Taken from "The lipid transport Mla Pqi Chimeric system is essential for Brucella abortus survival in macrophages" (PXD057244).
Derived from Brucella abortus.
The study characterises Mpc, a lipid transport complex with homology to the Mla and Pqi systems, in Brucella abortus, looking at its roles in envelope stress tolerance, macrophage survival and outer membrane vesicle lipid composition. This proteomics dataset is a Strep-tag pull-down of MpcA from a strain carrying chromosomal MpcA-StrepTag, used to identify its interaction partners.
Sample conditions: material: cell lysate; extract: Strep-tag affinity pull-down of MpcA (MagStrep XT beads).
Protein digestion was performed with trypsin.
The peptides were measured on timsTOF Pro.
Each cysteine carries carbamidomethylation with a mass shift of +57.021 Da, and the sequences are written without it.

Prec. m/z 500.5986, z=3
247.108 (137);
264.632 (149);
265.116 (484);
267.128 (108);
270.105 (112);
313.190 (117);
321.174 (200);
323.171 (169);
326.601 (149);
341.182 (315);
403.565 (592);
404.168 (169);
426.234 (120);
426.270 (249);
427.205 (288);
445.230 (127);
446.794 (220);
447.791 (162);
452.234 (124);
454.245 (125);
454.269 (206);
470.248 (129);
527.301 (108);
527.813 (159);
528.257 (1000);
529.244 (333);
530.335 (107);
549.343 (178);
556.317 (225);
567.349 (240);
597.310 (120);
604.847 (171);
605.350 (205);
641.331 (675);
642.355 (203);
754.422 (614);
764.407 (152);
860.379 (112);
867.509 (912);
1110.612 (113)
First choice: EYPGSVLIITHDR (secure, 99%)
PTMs: none
Explained intensity: 53%
Bonds covered: 7 of 12
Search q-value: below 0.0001
From protein: Energy-dependent translational throttle protein EttA (ettA, Q57C54)
Protein positions: 201-213
Precursor neutral mass: 1498.774 Da
Fragment ions: y4+ at 528.257, y7+ at 867.509, y5+ at 641.331, y6+ at 754.422, a2+ at 265.116, PGSV internal at 341.182, y3+ at 427.205, PGSVLI internal at 567.349, PGSVL internal at 454.269, y5++ at 321.174, y4++ at 264.632, y10+ at 1110.612, y9++ at 527.301